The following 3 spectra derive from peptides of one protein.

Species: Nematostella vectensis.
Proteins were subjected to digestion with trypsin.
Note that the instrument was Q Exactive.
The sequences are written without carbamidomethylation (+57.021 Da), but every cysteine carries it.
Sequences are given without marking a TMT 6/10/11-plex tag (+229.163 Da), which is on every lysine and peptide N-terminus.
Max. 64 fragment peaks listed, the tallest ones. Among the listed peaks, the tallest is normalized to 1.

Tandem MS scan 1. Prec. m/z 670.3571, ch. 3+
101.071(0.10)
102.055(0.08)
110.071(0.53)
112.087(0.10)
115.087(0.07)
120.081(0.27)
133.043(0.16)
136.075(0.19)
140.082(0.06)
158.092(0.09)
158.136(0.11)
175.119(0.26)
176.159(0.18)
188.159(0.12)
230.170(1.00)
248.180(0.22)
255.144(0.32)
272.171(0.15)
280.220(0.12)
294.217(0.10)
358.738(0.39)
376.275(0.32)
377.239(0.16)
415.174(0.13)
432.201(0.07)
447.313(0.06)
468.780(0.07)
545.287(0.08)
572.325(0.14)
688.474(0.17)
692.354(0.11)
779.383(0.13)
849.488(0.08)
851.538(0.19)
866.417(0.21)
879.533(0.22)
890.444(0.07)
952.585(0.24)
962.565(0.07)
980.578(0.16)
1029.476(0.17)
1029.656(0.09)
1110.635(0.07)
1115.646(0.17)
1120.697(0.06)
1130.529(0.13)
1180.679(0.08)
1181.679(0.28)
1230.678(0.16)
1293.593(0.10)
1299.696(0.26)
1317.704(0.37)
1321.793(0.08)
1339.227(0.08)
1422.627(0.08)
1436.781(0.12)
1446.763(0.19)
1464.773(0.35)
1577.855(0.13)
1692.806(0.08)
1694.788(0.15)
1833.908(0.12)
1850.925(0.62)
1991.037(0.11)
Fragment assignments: 175.119 y1 | 272.171 y2 | 432.201 y3 | 545.287 y4 | 692.354 y5 | 779.383 y6 | 866.417 y7 | 1029.476 y8 | 1130.529 y9 | 1293.593 y10 | 1422.627 y11 | 294.217 b1^2+ | 358.738 b2^2+ | 879.533 b3 | 980.578 b4 | 572.325 b5^2+ | 1230.678 b6 | 1317.704 b7 | 1464.773 b8 | 1577.855 b9 | 158.092 y1-NH3 | 255.144 y2-NH3 | 415.174 y3-NH3 | 962.565 b4-H2O | 1299.696 b7-H2O | 1446.763 b8-H2O | 688.474 a2 | 851.538 a3 | 952.585 a4 | 1436.781 a8 | 102.055 imm(E) | 112.087 imm(R-NH3) | 120.081 imm(F) | 133.043 imm(C(cam)) | 136.075 imm(Y) | 230.170 intact tag
Best hit: KEYTYSSFICPR 0.99

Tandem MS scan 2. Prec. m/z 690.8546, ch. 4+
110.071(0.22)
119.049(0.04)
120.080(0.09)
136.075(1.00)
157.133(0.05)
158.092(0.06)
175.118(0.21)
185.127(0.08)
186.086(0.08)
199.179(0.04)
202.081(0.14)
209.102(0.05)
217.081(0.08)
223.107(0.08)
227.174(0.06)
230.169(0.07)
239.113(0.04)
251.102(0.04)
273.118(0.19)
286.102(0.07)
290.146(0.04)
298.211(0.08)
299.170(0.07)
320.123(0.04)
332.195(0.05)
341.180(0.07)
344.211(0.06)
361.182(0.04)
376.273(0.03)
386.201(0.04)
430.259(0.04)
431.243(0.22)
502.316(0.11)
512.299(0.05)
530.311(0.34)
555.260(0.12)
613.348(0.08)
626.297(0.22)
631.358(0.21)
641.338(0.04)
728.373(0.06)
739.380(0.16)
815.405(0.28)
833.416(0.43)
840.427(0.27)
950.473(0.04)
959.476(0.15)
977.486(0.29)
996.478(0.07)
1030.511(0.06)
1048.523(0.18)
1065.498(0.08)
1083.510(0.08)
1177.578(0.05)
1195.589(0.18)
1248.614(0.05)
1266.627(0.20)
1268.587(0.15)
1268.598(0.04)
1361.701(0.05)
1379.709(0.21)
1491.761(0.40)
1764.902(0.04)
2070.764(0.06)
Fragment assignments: 175.118 y1 | 290.146 y2 | 361.182 y3 | 555.260 y5 | 626.297 y6 | 739.380 y7 | 840.427 y8 | 977.486 y9 | 1048.523 y10 | 1195.589 y11 | 1266.627 y12 | 1379.709 y13 | 1764.902 y17 | 344.211 b1 | 431.243 b2 | 530.311 b3 | 631.358 b4 | 833.416 b6 | 996.478 b7 | 1083.510 b8 | 1268.598 b10 | 158.092 y1-NH3 | 273.118 y2-NH3 | 959.476 y9-H2O | 1030.511 y10-H2O | 1177.578 y11-H2O | 1248.614 y12-H2O | 1361.701 y13-H2O | 512.299 b3-H2O | 613.348 b4-H2O | 728.373 b5-H2O | 815.405 b6-H2O | 1065.498 b8-H2O | 502.316 a3 | 157.133 int AI-CO | 185.127 int AI | 186.086 int NA | 199.179 int IL-CO | 202.081 int SN | 209.102 int AH | 217.081 int TD | 223.107 int SY-CO | 227.174 int IL | 239.113 int HT | 251.102 int SY | 298.211 int AIL | 299.170 int NAI | 332.195 int LAF | 386.201 int SNAI | 110.071 imm(H) | 120.080 imm(F) | 136.075 imm(Y) | 230.169 intact tag
Best hit: NSVTDSYSNAILAFAHTIAGHADR 0.99

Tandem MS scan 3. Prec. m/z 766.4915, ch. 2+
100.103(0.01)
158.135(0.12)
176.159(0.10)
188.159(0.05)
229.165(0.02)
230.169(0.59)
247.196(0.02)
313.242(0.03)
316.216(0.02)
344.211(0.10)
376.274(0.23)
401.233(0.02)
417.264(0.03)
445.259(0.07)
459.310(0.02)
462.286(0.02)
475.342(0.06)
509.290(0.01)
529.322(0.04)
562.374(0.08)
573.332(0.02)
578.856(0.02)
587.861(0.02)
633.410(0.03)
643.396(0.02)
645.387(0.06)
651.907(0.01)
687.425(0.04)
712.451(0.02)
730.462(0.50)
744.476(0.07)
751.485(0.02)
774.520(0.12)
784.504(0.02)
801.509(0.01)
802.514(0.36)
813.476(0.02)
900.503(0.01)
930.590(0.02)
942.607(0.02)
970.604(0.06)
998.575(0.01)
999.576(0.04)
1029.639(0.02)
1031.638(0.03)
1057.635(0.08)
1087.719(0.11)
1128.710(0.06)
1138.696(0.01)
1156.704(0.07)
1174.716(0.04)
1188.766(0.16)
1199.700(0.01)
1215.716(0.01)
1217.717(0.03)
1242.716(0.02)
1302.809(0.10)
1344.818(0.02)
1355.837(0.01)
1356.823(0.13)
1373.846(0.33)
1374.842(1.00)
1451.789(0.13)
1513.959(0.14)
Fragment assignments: 376.274 y1 | 475.342 y2 | 562.374 y3 | 633.410 y4 | 730.462 y5 | 1087.719 y6 | 1188.766 y7 | 344.211 b1 | 445.259 b2 | 802.514 b3 | 970.604 b5 | 1057.635 b6 | 529.322 b6^2+ | 1156.704 b7 | 578.856 b7^2+ | 712.451 y5-H2O | 784.504 b3-H2O | 1138.696 b7-H2O | 316.216 a1 | 417.264 a2 | 774.520 a3 | 942.607 a5 | 1029.639 a6 | 1128.710 a7 | 230.169 intact tag
Best hit: NTKPASVK 0.99

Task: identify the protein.
Alpha-macroglobulin receptor-binding domain-containing protein (NEMVEDRAFT_v1g11150, A7SSB9).

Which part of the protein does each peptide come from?
KEYTYSSFICPR (9-20), NSVTDSYSNAILAFAHTIAGHADR (230-253), NTKPASVK (531-538).

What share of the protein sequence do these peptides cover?
Coverage: 44 of 547 residues, 8%.